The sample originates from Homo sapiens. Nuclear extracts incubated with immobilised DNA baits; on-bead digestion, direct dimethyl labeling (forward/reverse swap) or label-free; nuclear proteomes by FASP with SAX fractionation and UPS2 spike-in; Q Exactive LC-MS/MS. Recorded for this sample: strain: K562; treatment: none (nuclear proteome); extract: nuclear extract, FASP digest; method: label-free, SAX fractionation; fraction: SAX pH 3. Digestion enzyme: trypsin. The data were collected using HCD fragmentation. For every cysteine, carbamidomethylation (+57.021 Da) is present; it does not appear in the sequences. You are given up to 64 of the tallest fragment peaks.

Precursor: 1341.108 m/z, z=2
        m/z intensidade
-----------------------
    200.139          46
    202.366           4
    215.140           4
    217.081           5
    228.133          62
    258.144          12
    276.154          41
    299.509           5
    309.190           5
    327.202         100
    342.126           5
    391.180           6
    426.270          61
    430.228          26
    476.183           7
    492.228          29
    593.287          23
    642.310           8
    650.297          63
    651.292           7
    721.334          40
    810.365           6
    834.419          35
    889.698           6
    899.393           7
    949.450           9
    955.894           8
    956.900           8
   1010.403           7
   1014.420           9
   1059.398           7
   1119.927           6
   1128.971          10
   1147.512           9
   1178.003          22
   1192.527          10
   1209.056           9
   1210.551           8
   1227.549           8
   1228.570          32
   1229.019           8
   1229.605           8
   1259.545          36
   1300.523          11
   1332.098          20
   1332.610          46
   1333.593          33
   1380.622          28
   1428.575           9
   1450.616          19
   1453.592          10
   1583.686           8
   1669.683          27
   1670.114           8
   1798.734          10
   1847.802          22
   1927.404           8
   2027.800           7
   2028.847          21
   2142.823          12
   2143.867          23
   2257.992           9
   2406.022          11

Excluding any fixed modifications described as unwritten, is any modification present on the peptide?
The answer is no.

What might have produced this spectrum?
NIVVIDDDKSETCNEDLAGTTDEK
Probability: 0.99

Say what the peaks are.
b3 327.202; y6 650.297; b2 228.133; b4 426.270; a2 200.139; precursor-NH3++ 1332.610; y2 276.154; y7 721.334; b23-NH3++ 1259.545; y8 834.419; y4 492.228; y15 1669.683; y21++ 1178.003; b16 1847.802; precursor-H2O++ 1332.098; y19 2142.823; y2-H2O 258.144; b22 2406.022; y13 1453.592; y11 1192.527; y9 949.450; y18++ 1014.420; y17++ 956.900; y22++ 1227.549; y18 2027.800; y16++ 899.393; y3 391.180; b3-H2O 309.190; internal-SE 217.081